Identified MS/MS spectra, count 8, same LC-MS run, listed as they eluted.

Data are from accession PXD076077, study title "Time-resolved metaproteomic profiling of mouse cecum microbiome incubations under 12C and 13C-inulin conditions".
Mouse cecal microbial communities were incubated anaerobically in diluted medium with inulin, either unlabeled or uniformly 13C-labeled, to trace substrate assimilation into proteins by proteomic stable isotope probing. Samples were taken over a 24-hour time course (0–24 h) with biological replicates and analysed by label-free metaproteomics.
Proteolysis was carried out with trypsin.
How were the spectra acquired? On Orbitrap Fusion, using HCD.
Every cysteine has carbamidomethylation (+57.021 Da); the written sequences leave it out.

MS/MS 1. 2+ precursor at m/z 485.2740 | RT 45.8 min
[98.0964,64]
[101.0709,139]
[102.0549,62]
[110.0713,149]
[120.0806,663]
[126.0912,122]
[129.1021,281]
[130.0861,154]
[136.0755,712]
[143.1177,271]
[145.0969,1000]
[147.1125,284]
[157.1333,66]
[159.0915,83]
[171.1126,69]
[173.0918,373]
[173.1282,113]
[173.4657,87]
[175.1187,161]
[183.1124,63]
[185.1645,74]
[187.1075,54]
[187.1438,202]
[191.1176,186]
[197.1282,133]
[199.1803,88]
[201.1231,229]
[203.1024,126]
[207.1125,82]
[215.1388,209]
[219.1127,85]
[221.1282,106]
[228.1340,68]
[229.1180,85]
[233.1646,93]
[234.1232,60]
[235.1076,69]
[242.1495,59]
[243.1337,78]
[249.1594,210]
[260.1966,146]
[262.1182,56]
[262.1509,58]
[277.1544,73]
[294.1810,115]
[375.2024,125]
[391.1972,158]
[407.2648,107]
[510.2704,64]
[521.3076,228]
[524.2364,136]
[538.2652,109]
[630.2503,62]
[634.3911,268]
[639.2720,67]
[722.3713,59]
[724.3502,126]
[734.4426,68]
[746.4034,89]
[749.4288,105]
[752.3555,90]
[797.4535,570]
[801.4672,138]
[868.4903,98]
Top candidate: TAYINFLK
Estimated probability: 0.99
Cleavages seen: 7 of 7
Precursor neutral mass: 968.533 Da
Identified fragments:
[98.0964,64] (unknown)
[101.0709,139] (unknown)
[102.0549,62] (unknown)
[110.0713,149] (unknown)
[120.0806,663] (immonium F)
[126.0912,122] (unknown)
[129.1021,281] (y1-H2O)
[130.0861,154] (y1-NH3)
[136.0755,712] (immonium Y)
[143.1177,271] (unknown)
[145.0969,1000] (a2)
[147.1125,284] (y1)
[157.1333,66] (unknown)
[159.0915,83] (unknown)
[171.1126,69] (unknown)
[173.0918,373] (b2)
[173.1282,113] (unknown)
[173.4657,87] (unknown)
[175.1187,161] (unknown)
[183.1124,63] (unknown)
[185.1645,74] (unknown)
[187.1075,54] (unknown)
[187.1438,202] (unknown)
[191.1176,186] (unknown)
[197.1282,133] (unknown)
[199.1803,88] (unknown)
[201.1231,229] (unknown)
[203.1024,126] (unknown)
[207.1125,82] (internal AY-CO)
[215.1388,209] (unknown)
[219.1127,85] (unknown)
[221.1282,106] (unknown)
[228.1340,68] (internal IN)
[229.1180,85] (unknown)
[233.1646,93] (unknown)
[234.1232,60] (internal NF-CO)
[235.1076,69] (internal AY)
[242.1495,59] (unknown)
[243.1337,78] (unknown)
[249.1594,210] (internal YI-CO)
[260.1966,146] (y2)
[262.1182,56] (internal NF)
[262.1509,58] (unknown)
[277.1544,73] (internal YI)
[294.1810,115] (unknown)
[375.2024,125] (internal INF)
[391.1972,158] (internal YIN)
[407.2648,107] (y3)
[510.2704,64] (unknown)
[521.3076,228] (y4)
[524.2364,136] (unknown)
[538.2652,109] (internal YINF)
[630.2503,62] (unknown)
[634.3911,268] (y5)
[639.2720,67] (unknown)
[722.3713,59] (unknown)
[724.3502,126] (unknown)
[734.4426,68] (unknown)
[746.4034,89] (unknown)
[749.4288,105] (unknown)
[752.3555,90] (unknown)
[797.4535,570] (y6)
[801.4672,138] (unknown)
[868.4903,98] (y7)

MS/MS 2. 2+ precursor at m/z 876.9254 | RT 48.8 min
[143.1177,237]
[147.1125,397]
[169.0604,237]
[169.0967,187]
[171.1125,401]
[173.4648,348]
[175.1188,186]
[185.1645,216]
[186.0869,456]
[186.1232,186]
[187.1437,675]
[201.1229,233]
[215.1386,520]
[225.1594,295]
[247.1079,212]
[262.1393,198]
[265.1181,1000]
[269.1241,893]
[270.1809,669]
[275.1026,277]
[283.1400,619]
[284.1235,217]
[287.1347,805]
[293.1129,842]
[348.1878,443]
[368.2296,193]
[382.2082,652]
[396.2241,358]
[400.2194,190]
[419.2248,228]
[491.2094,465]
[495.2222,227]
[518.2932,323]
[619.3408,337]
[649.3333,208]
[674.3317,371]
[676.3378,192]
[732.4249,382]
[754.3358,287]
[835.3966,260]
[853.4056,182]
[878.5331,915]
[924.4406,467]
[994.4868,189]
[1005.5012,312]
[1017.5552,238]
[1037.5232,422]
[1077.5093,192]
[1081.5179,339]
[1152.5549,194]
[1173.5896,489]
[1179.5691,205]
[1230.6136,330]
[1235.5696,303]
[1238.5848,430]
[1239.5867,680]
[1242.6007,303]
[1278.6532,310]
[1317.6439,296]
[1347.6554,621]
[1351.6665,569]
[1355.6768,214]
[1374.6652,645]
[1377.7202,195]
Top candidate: EYLPADTNSLMAVSNK
Estimated probability: 0.90
Cleavages seen: 7 of 15
Precursor neutral mass: 1751.836 Da
Identified fragments:
[143.1177,237] (unknown)
[147.1125,397] (y1)
[169.0604,237] (unknown)
[169.0967,187] (unknown)
[171.1125,401] (unknown)
[173.4648,348] (unknown)
[175.1188,186] (unknown)
[185.1645,216] (unknown)
[186.0869,456] (unknown)
[186.1232,186] (unknown)
[187.1437,675] (unknown)
[201.1229,233] (unknown)
[215.1386,520] (unknown)
[225.1594,295] (unknown)
[247.1079,212] (unknown)
[262.1393,198] (unknown)
[265.1181,1000] (a2)
[269.1241,893] (unknown)
[270.1809,669] (unknown)
[275.1026,277] (b2-H2O)
[283.1400,619] (unknown)
[284.1235,217] (internal PAD)
[287.1347,805] (unknown)
[293.1129,842] (b2)
[348.1878,443] (y3)
[368.2296,193] (unknown)
[382.2082,652] (unknown)
[396.2241,358] (unknown)
[400.2194,190] (unknown)
[419.2248,228] (unknown)
[491.2094,465] (unknown)
[495.2222,227] (unknown)
[518.2932,323] (y5)
[619.3408,337] (unknown)
[649.3333,208] (y6)
[674.3317,371] (y13 2+)
[676.3378,192] (unknown)
[732.4249,382] (unknown)
[754.3358,287] (unknown)
[835.3966,260] (unknown)
[853.4056,182] (unknown)
[878.5331,915] (unknown)
[924.4406,467] (unknown)
[994.4868,189] (unknown)
[1005.5012,312] (unknown)
[1017.5552,238] (unknown)
[1037.5232,422] (unknown)
[1077.5093,192] (unknown)
[1081.5179,339] (unknown)
[1152.5549,194] (unknown)
[1173.5896,489] (unknown)
[1179.5691,205] (y11)
[1230.6136,330] (unknown)
[1235.5696,303] (b11)
[1238.5848,430] (unknown)
[1239.5867,680] (unknown)
[1242.6007,303] (unknown)
[1278.6532,310] (unknown)
[1317.6439,296] (unknown)
[1347.6554,621] (y13)
[1351.6665,569] (unknown)
[1355.6768,214] (unknown)
[1374.6652,645] (unknown)
[1377.7202,195] (unknown)

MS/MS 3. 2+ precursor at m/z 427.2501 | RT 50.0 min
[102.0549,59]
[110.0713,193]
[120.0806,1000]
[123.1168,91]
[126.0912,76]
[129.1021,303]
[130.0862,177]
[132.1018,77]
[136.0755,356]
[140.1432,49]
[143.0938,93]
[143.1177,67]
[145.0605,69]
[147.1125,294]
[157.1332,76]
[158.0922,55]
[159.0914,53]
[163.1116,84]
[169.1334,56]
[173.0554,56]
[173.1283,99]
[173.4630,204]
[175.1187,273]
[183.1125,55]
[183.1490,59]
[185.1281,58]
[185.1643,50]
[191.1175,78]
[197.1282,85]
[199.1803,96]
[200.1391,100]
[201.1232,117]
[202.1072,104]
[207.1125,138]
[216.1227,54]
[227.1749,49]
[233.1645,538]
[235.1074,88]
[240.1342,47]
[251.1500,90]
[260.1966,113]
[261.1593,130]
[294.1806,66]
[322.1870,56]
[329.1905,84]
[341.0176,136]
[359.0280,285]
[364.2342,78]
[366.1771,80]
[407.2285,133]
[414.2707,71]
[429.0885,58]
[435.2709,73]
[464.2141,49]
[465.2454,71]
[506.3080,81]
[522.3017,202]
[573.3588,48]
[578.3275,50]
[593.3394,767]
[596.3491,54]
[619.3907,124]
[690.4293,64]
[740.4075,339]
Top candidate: IFAFSIR
Estimated probability: 0.85
Competing matches: FIATVFR - 0.10
The fragments do not clearly separate these candidates.
Cleavages seen: 4 of 6
Precursor neutral mass: 852.486 Da
Identified fragments, taking the likeliest candidate:
[102.0549,59] (unknown)
[110.0713,193] (unknown)
[120.0806,1000] (immonium F)
[123.1168,91] (unknown)
[126.0912,76] (unknown)
[129.1021,303] (unknown)
[130.0862,177] (unknown)
[132.1018,77] (unknown)
[136.0755,356] (unknown)
[140.1432,49] (unknown)
[143.0938,93] (unknown)
[143.1177,67] (unknown)
[145.0605,69] (unknown)
[147.1125,294] (unknown)
[157.1332,76] (unknown)
[158.0922,55] (y1-NH3)
[159.0914,53] (unknown)
[163.1116,84] (unknown)
[169.1334,56] (unknown)
[173.0554,56] (unknown)
[173.1283,99] (unknown)
[173.4630,204] (unknown)
[175.1187,273] (y1)
[183.1125,55] (unknown)
[183.1490,59] (unknown)
[185.1281,58] (unknown)
[185.1643,50] (unknown)
[191.1175,78] (unknown)
[197.1282,85] (unknown)
[199.1803,96] (unknown)
[200.1391,100] (unknown)
[201.1232,117] (unknown)
[202.1072,104] (unknown)
[207.1125,138] (unknown)
[216.1227,54] (unknown)
[227.1749,49] (unknown)
[233.1645,538] (a2)
[235.1074,88] (unknown)
[240.1342,47] (unknown)
[251.1500,90] (unknown)
[260.1966,113] (unknown)
[261.1593,130] (b2)
[294.1806,66] (unknown)
[322.1870,56] (unknown)
[329.1905,84] (unknown)
[341.0176,136] (unknown)
[359.0280,285] (unknown)
[364.2342,78] (unknown)
[366.1771,80] (unknown)
[407.2285,133] (unknown)
[414.2707,71] (unknown)
[429.0885,58] (unknown)
[435.2709,73] (unknown)
[464.2141,49] (unknown)
[465.2454,71] (unknown)
[506.3080,81] (unknown)
[522.3017,202] (y4)
[573.3588,48] (unknown)
[578.3275,50] (unknown)
[593.3394,767] (y5)
[596.3491,54] (unknown)
[619.3907,124] (unknown)
[690.4293,64] (unknown)
[740.4075,339] (y6)

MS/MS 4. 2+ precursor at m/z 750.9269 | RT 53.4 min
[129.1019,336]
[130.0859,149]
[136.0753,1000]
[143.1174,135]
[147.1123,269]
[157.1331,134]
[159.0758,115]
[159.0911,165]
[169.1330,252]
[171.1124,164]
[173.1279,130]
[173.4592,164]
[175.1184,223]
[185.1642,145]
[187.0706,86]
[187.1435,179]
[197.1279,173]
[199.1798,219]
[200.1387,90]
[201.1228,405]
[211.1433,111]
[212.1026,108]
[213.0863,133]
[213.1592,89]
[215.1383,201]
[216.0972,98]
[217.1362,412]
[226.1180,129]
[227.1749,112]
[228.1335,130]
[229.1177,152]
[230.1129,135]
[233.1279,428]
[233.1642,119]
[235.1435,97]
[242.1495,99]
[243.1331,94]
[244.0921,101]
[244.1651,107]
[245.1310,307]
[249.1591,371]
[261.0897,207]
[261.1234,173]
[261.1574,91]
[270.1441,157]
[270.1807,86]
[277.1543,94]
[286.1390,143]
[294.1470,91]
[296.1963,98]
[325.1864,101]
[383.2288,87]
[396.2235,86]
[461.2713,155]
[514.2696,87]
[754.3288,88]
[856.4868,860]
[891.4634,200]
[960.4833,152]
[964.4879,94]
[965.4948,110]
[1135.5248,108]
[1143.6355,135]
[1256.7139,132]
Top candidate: IMLSSLPGAAVSQVK
Estimated probability: 0.90
Cleavages seen: 5 of 14
Precursor neutral mass: 1499.839 Da
Identified fragments:
[129.1019,336] (y1-H2O)
[130.0859,149] (y1-NH3)
[136.0753,1000] (unknown)
[143.1174,135] (unknown)
[147.1123,269] (y1)
[157.1331,134] (unknown)
[159.0758,115] (unknown)
[159.0911,165] (unknown)
[169.1330,252] (unknown)
[171.1124,164] (unknown)
[173.1279,130] (unknown)
[173.4592,164] (unknown)
[175.1184,223] (unknown)
[185.1642,145] (unknown)
[187.0706,86] (unknown)
[187.1435,179] (unknown)
[197.1279,173] (unknown)
[199.1798,219] (unknown)
[200.1387,90] (unknown)
[201.1228,405] (unknown)
[211.1433,111] (unknown)
[212.1026,108] (unknown)
[213.0863,133] (unknown)
[213.1592,89] (unknown)
[215.1383,201] (unknown)
[216.0972,98] (unknown)
[217.1362,412] (a2)
[226.1180,129] (internal PGA)
[227.1749,112] (unknown)
[228.1335,130] (unknown)
[229.1177,152] (unknown)
[230.1129,135] (unknown)
[233.1279,428] (unknown)
[233.1642,119] (unknown)
[235.1435,97] (unknown)
[242.1495,99] (internal AAV)
[243.1331,94] (unknown)
[244.0921,101] (unknown)
[244.1651,107] (unknown)
[245.1310,307] (b2)
[249.1591,371] (unknown)
[261.0897,207] (unknown)
[261.1234,173] (unknown)
[261.1574,91] (unknown)
[270.1441,157] (unknown)
[270.1807,86] (unknown)
[277.1543,94] (unknown)
[286.1390,143] (unknown)
[294.1470,91] (unknown)
[296.1963,98] (unknown)
[325.1864,101] (unknown)
[383.2288,87] (unknown)
[396.2235,86] (internal PGAAV)
[461.2713,155] (y4)
[514.2696,87] (b5-H2O)
[754.3288,88] (unknown)
[856.4868,860] (y9)
[891.4634,200] (unknown)
[960.4833,152] (unknown)
[964.4879,94] (unknown)
[965.4948,110] (unknown)
[1135.5248,108] (unknown)
[1143.6355,135] (y12)
[1256.7139,132] (y13)

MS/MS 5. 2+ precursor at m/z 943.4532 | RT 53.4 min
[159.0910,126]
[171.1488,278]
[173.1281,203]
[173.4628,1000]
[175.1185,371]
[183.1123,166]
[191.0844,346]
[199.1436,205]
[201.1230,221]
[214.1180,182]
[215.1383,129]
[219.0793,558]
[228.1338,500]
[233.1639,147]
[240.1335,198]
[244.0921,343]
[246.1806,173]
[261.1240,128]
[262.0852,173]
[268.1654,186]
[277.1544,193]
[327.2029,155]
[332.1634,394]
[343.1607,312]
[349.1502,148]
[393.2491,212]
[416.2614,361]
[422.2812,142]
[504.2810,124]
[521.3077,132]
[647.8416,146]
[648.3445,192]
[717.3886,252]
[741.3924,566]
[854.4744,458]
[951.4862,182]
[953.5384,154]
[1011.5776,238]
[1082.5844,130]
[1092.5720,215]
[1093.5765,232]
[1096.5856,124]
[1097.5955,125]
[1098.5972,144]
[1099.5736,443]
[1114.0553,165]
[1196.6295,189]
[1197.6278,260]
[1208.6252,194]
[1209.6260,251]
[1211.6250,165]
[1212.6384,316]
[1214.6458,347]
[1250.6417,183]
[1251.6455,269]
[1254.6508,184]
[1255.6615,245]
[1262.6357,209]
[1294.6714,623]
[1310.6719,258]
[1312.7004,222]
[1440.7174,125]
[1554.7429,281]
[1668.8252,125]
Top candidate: M(ox)ALDENNEVIGYQFVK
Estimated probability: 0.99
Cleavages seen: 11 of 15
Precursor neutral mass: 1884.892 Da
Identified fragments:
[159.0910,126] (unknown)
[171.1488,278] (unknown)
[173.1281,203] (unknown)
[173.4628,1000] (unknown)
[175.1185,371] (unknown)
[183.1123,166] (unknown)
[191.0844,346] (a2)
[199.1436,205] (unknown)
[201.1230,221] (unknown)
[214.1180,182] (unknown)
[215.1383,129] (unknown)
[219.0793,558] (b2)
[228.1338,500] (unknown)
[233.1639,147] (unknown)
[240.1335,198] (unknown)
[244.0921,343] (unknown)
[246.1806,173] (y2)
[261.1240,128] (unknown)
[262.0852,173] (unknown)
[268.1654,186] (b3-CH4SO)
[277.1544,193] (unknown)
[327.2029,155] (unknown)
[332.1634,394] (b3)
[343.1607,312] (internal NEV)
[349.1502,148] (internal GYQ)
[393.2491,212] (y3)
[416.2614,361] (unknown)
[422.2812,142] (unknown)
[504.2810,124] (y4-NH3)
[521.3077,132] (y4)
[647.8416,146] (unknown)
[648.3445,192] (unknown)
[717.3886,252] (unknown)
[741.3924,566] (y6)
[854.4744,458] (y7)
[951.4862,182] (unknown)
[953.5384,154] (y8)
[1011.5776,238] (unknown)
[1082.5844,130] (y9)
[1092.5720,215] (unknown)
[1093.5765,232] (unknown)
[1096.5856,124] (unknown)
[1097.5955,125] (unknown)
[1098.5972,144] (unknown)
[1099.5736,443] (unknown)
[1114.0553,165] (unknown)
[1196.6295,189] (y10)
[1197.6278,260] (y10 iso1)
[1208.6252,194] (unknown)
[1209.6260,251] (unknown)
[1211.6250,165] (unknown)
[1212.6384,316] (unknown)
[1214.6458,347] (unknown)
[1250.6417,183] (unknown)
[1251.6455,269] (unknown)
[1254.6508,184] (unknown)
[1255.6615,245] (unknown)
[1262.6357,209] (unknown)
[1294.6714,623] (unknown)
[1310.6719,258] (y11)
[1312.7004,222] (unknown)
[1440.7174,125] (unknown)
[1554.7429,281] (y13)
[1668.8252,125] (unknown)

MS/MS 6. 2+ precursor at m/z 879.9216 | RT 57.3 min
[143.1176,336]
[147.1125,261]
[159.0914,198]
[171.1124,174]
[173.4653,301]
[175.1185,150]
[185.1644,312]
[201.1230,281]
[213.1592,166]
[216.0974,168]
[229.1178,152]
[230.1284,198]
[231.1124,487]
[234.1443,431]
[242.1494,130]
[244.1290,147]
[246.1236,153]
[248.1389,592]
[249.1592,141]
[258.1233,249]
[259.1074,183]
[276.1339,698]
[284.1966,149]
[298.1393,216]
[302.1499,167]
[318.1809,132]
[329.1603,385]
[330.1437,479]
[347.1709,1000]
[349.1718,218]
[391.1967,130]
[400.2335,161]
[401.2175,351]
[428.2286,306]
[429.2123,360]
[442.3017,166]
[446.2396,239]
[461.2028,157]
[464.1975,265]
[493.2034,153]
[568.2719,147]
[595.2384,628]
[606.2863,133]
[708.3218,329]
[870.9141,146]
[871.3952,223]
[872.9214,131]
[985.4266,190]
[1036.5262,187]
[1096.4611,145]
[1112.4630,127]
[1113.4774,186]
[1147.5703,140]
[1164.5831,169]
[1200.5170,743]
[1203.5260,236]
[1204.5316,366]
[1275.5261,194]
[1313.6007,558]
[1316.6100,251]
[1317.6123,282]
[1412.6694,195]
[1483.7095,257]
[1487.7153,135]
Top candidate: QFAVLSQNYIMDDSK
Estimated probability: 0.99
Cleavages seen: 12 of 14
Precursor neutral mass: 1757.829 Da
Identified fragments:
[143.1176,336] (internal AV-CO)
[147.1125,261] (y1)
[159.0914,198] (unknown)
[171.1124,174] (internal AV)
[173.4653,301] (unknown)
[175.1185,150] (unknown)
[185.1644,312] (internal VL-CO)
[201.1230,281] (internal LS)
[213.1592,166] (internal VL)
[216.0974,168] (internal SQ)
[229.1178,152] (unknown)
[230.1284,198] (unknown)
[231.1124,487] (unknown)
[234.1443,431] (y2)
[242.1494,130] (unknown)
[244.1290,147] (unknown)
[246.1236,153] (unknown)
[248.1389,592] (a2)
[249.1592,141] (unknown)
[258.1233,249] (b2-H2O)
[259.1074,183] (b2-NH3)
[276.1339,698] (b2)
[284.1966,149] (internal AVL)
[298.1393,216] (unknown)
[302.1499,167] (unknown)
[318.1809,132] (internal FAV)
[329.1603,385] (b3-H2O)
[330.1437,479] (b3-NH3)
[347.1709,1000] (b3)
[349.1718,218] (y3)
[391.1967,130] (internal NYI)
[400.2335,161] (unknown)
[401.2175,351] (unknown)
[428.2286,306] (b4-H2O)
[429.2123,360] (b4-NH3)
[442.3017,166] (unknown)
[446.2396,239] (b4)
[461.2028,157] (unknown)
[464.1975,265] (y4)
[493.2034,153] (internal SQNY)
[568.2719,147] (unknown)
[595.2384,628] (y5)
[606.2863,133] (unknown)
[708.3218,329] (y6)
[870.9141,146] (precursor-H2O 2+)
[871.3952,223] (unknown)
[872.9214,131] (unknown)
[985.4266,190] (y8)
[1036.5262,187] (unknown)
[1096.4611,145] (y9-NH3)
[1112.4630,127] (unknown)
[1113.4774,186] (y9)
[1147.5703,140] (b10-NH3)
[1164.5831,169] (unknown)
[1200.5170,743] (y10)
[1203.5260,236] (unknown)
[1204.5316,366] (unknown)
[1275.5261,194] (unknown)
[1313.6007,558] (y11)
[1316.6100,251] (unknown)
[1317.6123,282] (unknown)
[1412.6694,195] (y12)
[1483.7095,257] (y13)
[1487.7153,135] (unknown)

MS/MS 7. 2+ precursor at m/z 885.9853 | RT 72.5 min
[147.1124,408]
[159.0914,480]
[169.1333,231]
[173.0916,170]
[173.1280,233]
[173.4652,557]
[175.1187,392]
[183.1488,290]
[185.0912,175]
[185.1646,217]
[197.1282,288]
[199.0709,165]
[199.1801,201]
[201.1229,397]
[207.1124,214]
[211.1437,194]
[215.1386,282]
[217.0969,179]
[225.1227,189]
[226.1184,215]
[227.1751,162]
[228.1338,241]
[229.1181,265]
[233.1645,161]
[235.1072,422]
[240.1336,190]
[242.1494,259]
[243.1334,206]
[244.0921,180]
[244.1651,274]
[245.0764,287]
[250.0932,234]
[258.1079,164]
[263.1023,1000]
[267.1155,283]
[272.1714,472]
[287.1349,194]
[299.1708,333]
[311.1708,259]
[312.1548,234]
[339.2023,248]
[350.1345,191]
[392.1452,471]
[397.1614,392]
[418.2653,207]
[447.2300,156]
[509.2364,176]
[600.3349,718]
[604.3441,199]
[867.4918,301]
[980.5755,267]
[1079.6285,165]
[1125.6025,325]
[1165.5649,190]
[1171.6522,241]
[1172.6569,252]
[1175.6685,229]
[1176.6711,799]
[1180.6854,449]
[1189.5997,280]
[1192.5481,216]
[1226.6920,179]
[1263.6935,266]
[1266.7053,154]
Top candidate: ESGLGTFVLGPIPIQDK
Estimated probability: 0.85
Competing matches: something else - 0.15
Cleavages seen: 4 of 16
Precursor neutral mass: 1769.956 Da
Identified fragments:
[147.1124,408] (y1)
[159.0914,480] (unknown)
[169.1333,231] (unknown)
[173.0916,170] (unknown)
[173.1280,233] (unknown)
[173.4652,557] (unknown)
[175.1187,392] (unknown)
[183.1488,290] (unknown)
[185.0912,175] (unknown)
[185.1646,217] (unknown)
[197.1282,288] (unknown)
[199.0709,165] (b2-H2O)
[199.1801,201] (unknown)
[201.1229,397] (unknown)
[207.1124,214] (unknown)
[211.1437,194] (unknown)
[215.1386,282] (unknown)
[217.0969,179] (unknown)
[225.1227,189] (unknown)
[226.1184,215] (unknown)
[227.1751,162] (unknown)
[228.1338,241] (unknown)
[229.1181,265] (unknown)
[233.1645,161] (unknown)
[235.1072,422] (unknown)
[240.1336,190] (unknown)
[242.1494,259] (unknown)
[243.1334,206] (unknown)
[244.0921,180] (unknown)
[244.1651,274] (unknown)
[245.0764,287] (unknown)
[250.0932,234] (unknown)
[258.1079,164] (unknown)
[263.1023,1000] (unknown)
[267.1155,283] (unknown)
[272.1714,472] (unknown)
[287.1349,194] (unknown)
[299.1708,333] (unknown)
[311.1708,259] (unknown)
[312.1548,234] (unknown)
[339.2023,248] (unknown)
[350.1345,191] (unknown)
[392.1452,471] (unknown)
[397.1614,392] (unknown)
[418.2653,207] (unknown)
[447.2300,156] (unknown)
[509.2364,176] (unknown)
[600.3349,718] (y5)
[604.3441,199] (unknown)
[867.4918,301] (y8)
[980.5755,267] (y9)
[1079.6285,165] (unknown)
[1125.6025,325] (unknown)
[1165.5649,190] (unknown)
[1171.6522,241] (unknown)
[1172.6569,252] (unknown)
[1175.6685,229] (unknown)
[1176.6711,799] (unknown)
[1180.6854,449] (unknown)
[1189.5997,280] (unknown)
[1192.5481,216] (unknown)
[1226.6920,179] (unknown)
[1263.6935,266] (unknown)
[1266.7053,154] (unknown)

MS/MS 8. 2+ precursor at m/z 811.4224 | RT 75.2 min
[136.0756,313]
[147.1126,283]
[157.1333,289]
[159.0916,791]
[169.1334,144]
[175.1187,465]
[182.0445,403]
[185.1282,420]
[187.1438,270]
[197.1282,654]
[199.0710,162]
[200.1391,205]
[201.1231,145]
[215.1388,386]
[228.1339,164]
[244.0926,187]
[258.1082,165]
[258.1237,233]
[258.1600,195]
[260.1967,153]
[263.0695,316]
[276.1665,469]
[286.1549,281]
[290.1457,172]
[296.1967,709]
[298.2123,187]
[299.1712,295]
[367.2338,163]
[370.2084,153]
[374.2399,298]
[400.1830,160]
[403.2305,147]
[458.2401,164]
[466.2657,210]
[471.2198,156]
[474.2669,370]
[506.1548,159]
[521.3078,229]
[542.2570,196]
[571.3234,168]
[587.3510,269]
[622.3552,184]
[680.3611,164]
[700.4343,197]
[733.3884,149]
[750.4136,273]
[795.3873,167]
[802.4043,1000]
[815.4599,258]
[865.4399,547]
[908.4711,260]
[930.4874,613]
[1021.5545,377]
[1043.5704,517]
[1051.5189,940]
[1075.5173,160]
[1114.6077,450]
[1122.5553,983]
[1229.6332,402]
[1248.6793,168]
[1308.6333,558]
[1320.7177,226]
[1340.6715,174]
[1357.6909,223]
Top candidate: LTVWAWDQTFNIK
Estimated probability: 0.99
Cleavages seen: 11 of 12
Precursor neutral mass: 1620.830 Da
Identified fragments:
[136.0756,313] (unknown)
[147.1126,283] (y1)
[157.1333,289] (unknown)
[159.0916,791] (immonium W)
[169.1334,144] (unknown)
[175.1187,465] (unknown)
[182.0445,403] (unknown)
[185.1282,420] (unknown)
[187.1438,270] (a2)
[197.1282,654] (b2-H2O)
[199.0710,162] (unknown)
[200.1391,205] (internal NI-CO)
[201.1231,145] (internal TV)
[215.1388,386] (b2)
[228.1339,164] (internal NI)
[244.0926,187] (internal DQ)
[258.1082,165] (unknown)
[258.1237,233] (internal WA)
[258.1600,195] (internal VW-CO)
[260.1967,153] (y2)
[263.0695,316] (unknown)
[276.1665,469] (unknown)
[286.1549,281] (internal VW)
[290.1457,172] (unknown)
[296.1967,709] (b3-H2O)
[298.2123,187] (unknown)
[299.1712,295] (unknown)
[367.2338,163] (unknown)
[370.2084,153] (unknown)
[374.2399,298] (y3)
[400.1830,160] (unknown)
[403.2305,147] (unknown)
[458.2401,164] (internal TVWA)
[466.2657,210] (unknown)
[471.2198,156] (unknown)
[474.2669,370] (unknown)
[506.1548,159] (unknown)
[521.3078,229] (y4)
[542.2570,196] (unknown)
[571.3234,168] (b5)
[587.3510,269] (unknown)
[622.3552,184] (y5)
[680.3611,164] (unknown)
[700.4343,197] (unknown)
[733.3884,149] (y6-NH3)
[750.4136,273] (y6)
[795.3873,167] (unknown)
[802.4043,1000] (unknown)
[815.4599,258] (unknown)
[865.4399,547] (y7)
[908.4711,260] (unknown)
[930.4874,613] (unknown)
[1021.5545,377] (unknown)
[1043.5704,517] (unknown)
[1051.5189,940] (y8)
[1075.5173,160] (unknown)
[1114.6077,450] (unknown)
[1122.5553,983] (y9)
[1229.6332,402] (unknown)
[1248.6793,168] (unknown)
[1308.6333,558] (y10)
[1320.7177,226] (unknown)
[1340.6715,174] (unknown)
[1357.6909,223] (unknown)